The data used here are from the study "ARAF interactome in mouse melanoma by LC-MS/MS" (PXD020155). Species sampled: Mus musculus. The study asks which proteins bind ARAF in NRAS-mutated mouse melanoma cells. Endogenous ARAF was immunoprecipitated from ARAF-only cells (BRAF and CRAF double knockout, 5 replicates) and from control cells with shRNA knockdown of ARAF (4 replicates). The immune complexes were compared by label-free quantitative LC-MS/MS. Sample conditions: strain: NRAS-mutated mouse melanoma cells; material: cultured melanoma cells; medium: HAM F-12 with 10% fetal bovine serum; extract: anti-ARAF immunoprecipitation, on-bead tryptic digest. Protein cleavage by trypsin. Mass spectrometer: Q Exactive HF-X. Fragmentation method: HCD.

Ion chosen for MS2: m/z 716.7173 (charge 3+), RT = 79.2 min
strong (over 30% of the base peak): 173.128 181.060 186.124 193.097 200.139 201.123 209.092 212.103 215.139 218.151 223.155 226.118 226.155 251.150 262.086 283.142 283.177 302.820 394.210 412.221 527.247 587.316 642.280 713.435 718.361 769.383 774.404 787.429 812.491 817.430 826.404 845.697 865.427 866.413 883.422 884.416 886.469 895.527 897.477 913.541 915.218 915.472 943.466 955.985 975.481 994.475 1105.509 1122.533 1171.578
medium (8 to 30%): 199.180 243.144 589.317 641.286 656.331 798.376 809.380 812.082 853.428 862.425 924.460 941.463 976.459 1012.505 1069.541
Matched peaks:
y2 218.151
y5 589.317
y6 718.361
y7 865.427
y8 994.475
y9 1122.533
b8 812.491
b9 913.541
y2-18 200.139
y2-17 201.123
y8-18 976.459
y9-17 1105.509
y15-17(2+) 853.428
b9-18 895.527
Putative IDs:
  KLIAEGTVTLQEFEEEIAK (90%)
Monoisotopic mass: 2147.1362 Da
Share of listed intensity explained: 25%
Bond coverage: 8 of 18
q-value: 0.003
Protein: 2-oxoglutarate dehydrogenase-like, mitochondrial (Ogdhl, E9Q7L0)
Measured neutral mass: 2147.130 Da
Termini: one end was not made by the enzyme